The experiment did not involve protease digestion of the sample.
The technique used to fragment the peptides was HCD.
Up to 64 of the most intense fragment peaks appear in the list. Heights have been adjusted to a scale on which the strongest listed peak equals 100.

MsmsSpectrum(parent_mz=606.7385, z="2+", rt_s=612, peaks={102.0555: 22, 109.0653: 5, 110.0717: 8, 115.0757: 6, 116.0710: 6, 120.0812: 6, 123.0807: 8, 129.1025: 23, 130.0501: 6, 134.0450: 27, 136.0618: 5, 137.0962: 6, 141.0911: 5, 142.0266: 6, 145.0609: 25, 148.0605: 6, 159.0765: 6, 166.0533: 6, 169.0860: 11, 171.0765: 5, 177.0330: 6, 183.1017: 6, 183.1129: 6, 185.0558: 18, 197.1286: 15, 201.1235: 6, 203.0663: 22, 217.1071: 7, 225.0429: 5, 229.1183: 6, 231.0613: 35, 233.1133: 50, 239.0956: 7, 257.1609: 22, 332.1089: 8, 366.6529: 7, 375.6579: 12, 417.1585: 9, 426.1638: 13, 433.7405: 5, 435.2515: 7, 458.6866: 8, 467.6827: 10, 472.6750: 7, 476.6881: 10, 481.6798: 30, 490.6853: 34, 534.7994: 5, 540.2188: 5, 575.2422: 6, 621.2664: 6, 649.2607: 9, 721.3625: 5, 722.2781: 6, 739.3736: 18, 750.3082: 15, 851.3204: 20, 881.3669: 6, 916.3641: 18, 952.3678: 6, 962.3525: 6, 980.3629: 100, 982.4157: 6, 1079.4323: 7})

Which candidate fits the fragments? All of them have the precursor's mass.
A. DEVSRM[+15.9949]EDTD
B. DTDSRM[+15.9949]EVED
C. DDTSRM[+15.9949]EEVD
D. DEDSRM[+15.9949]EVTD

C = DDTSRM[+15.9949]EEVD.

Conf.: confident
Labelled peaks: imm(E) at 102.0555; y1 at 134.0450; internal EV-CO at 201.1235; a2 at 203.0663; internal EV at 229.1183; b2 at 231.0613; y2 at 233.1133; b3 at 332.1089; b7-H2O^2+ at 417.1585; b7^2+ at 426.1638; b8-H2O^2+ at 481.6798; b8^2+ at 490.6853; b9^2+ at 540.2188; b5 at 575.2422; b6 at 722.2781; b7 at 851.3204; y7 at 881.3669; b8-CH4SO at 916.3641; a8 at 952.3678; b8-H2O at 962.3525; b8 at 980.3629; y8 at 982.4157; b9 at 1079.4323